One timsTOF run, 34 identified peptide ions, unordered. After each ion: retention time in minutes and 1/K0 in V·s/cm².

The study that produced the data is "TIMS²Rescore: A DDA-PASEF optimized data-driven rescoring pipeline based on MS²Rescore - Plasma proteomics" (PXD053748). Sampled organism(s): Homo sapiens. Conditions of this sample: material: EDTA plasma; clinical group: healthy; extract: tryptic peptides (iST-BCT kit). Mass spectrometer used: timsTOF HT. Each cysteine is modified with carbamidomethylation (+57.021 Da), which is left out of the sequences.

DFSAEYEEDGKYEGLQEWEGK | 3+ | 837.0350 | 47.4 min | 0.954
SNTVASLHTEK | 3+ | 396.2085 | 11.0 min | 0.737
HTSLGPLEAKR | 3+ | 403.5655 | 15.7 min | 0.757
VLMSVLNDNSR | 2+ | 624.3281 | 42.9 min | 0.960
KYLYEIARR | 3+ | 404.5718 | 22.8 min | 0.753
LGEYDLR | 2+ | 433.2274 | 27.0 min | 0.806
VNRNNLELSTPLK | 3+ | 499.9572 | 36.3 min | 0.782
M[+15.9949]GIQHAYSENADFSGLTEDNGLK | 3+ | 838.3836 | 45.4 min | 0.962
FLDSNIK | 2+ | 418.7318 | 27.2 min | 0.772
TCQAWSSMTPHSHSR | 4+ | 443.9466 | 19.5 min | 0.762
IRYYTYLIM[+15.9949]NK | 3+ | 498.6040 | 43.3 min | 0.788
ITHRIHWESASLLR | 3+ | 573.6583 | 35.9 min | 0.870
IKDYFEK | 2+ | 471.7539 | 20.8 min | 0.821
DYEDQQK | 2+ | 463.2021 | 5.1 min | 0.847
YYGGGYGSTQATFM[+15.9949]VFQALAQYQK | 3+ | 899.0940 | 51.7 min | 1.086
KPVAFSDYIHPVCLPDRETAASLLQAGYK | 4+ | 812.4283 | 50.3 min | 1.067
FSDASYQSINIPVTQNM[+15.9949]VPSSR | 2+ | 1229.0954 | 47.8 min | 1.260
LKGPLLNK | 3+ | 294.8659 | 20.5 min | 0.667
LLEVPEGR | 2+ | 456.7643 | 31.4 min | 0.807
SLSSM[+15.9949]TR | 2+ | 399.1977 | 6.1 min | 0.754
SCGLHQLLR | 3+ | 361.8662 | 27.2 min | 0.741
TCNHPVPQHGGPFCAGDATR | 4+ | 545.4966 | 20.3 min | 0.848
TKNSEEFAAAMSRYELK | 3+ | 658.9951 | 43.6 min | 0.938
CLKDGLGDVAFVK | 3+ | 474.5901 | 36.9 min | 0.830
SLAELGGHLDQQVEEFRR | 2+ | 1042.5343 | 47.0 min | 1.215
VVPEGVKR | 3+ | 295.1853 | 8.4 min | 0.676
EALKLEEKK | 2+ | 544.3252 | 10.0 min | 0.883
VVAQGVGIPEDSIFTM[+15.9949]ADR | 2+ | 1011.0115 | 49.9 min | 1.186
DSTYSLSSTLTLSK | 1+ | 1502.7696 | 47.9 min | 1.259
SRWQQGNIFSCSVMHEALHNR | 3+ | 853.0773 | 45.9 min | 1.068
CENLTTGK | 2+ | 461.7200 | 7.7 min | 0.815
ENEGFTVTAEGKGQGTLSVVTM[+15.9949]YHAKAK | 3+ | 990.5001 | 43.2 min | 1.218
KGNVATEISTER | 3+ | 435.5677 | 15.5 min | 0.759
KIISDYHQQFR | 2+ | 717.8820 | 21.0 min | 0.985